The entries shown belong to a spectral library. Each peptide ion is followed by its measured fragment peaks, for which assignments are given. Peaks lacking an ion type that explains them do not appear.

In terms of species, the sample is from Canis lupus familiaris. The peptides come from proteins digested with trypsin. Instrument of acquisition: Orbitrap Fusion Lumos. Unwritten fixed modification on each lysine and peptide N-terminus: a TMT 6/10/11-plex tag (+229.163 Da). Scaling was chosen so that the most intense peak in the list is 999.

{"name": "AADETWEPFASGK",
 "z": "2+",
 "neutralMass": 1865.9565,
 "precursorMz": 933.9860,
 "peaks": [[230.170, 999, "intact tag"], [245.128, 107, "PF internal"], [301.207, 320, "b1"], [372.246, 130, "b2"], [433.297, 170, "y2"], [487.271, 391, "b3"], [520.329, 204, "y3"], [591.367, 144, "y4"], [616.317, 205, "b4"], [717.362, 223, "b5"], [835.487, 555, "y6"], [903.442, 181, "b6"], [1032.482, 195, "b7"]]}
Reliability: confident